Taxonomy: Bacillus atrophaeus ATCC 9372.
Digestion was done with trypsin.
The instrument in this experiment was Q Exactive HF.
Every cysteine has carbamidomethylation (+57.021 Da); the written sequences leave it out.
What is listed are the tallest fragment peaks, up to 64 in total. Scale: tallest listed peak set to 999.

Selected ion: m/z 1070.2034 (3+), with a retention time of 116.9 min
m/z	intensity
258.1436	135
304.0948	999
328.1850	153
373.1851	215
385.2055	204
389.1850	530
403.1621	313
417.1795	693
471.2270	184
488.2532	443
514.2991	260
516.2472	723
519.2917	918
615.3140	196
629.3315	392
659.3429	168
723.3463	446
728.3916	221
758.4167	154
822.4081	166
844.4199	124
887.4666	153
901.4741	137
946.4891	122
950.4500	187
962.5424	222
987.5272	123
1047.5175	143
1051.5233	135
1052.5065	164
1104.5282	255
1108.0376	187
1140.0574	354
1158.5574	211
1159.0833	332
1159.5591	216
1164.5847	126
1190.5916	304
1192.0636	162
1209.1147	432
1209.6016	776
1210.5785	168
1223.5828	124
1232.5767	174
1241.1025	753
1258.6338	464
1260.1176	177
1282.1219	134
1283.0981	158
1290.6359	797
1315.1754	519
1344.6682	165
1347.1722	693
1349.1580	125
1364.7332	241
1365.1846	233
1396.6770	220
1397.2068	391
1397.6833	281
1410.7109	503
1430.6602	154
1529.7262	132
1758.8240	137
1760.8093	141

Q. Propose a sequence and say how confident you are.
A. GMDIVIVTTANSDEEARELLTQVGM[Oxidation]PFQK (prob. 99%)

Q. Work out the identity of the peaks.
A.
mz,ion
258.1436,y2-17
304.0948,b3
328.1850,internal DIV
373.1851,internal PFQ
389.1850,a4
417.1795,b4
488.2532,a5
516.2472,b5
519.2917,y4
629.3315,b6
723.3463,y6
728.3916,b7
758.4167,y7-64
822.4081,y7
946.4891,y16^2
987.5272,y9-64
1047.5175,y18^2
1051.5233,y9
1104.5282,y19^2
1140.0574,y20^2
1190.5916,y21^2
1232.5767,y22-17^2
1241.1025,y22^2
1258.6338,y23-64^2
1282.1219,y23-17^2
1290.6359,y23^2
1315.1754,y24-64^2
1347.1722,y24^2

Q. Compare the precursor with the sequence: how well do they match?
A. Taking 1070.2003 as the calculated m/z, the error equals +2.9 ppm.